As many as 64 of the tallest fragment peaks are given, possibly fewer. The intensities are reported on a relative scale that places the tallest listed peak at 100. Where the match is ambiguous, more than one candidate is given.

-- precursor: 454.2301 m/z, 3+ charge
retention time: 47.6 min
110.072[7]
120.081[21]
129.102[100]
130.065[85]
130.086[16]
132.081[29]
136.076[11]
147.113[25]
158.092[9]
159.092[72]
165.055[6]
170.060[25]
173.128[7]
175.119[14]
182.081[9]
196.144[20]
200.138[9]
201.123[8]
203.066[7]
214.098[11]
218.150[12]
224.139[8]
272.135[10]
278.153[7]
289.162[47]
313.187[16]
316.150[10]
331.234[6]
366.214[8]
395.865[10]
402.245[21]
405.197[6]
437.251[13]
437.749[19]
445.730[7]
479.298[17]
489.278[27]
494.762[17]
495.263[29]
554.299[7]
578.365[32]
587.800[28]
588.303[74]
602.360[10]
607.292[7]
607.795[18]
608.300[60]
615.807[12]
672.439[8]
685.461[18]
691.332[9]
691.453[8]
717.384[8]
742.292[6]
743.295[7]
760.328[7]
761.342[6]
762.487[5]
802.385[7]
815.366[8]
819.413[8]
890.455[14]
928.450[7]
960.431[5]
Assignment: WWDRDLSIGGR (secure, 99%)
Modifications: none
Theoretical neutral mass: 1359.6684 Da
Mass error: +0.1 ppm
Matched intensity: 25%
Protein's organism: Sordaria macrospora
Observed mass: 1359.668 Da
Specificity: one end was not made by the enzyme
Assigned peaks: imm W = 159.092, y3+ = 289.162, y10++ = 587.800, y5+ = 489.278, y4+ = 402.245, y9++ = 494.762, y1+ = 175.119, y8++ = 437.251, y3-NH3+ = 272.135, int. DLS = 316.150, y6+ = 602.360, y1-NH3+ = 158.092, y7+ = 717.384, b5-NH3+ = 742.292

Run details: The sample comes from Sordaria macrospora. Conditions of this sample: strain: R19027 (wild type); genotype: wild type; genome: PRJNA391581; material: mycelium; time: 7 days; medium: BMM liquid medium; method: trypsin digestion, pH 8. The protease used was trypsin.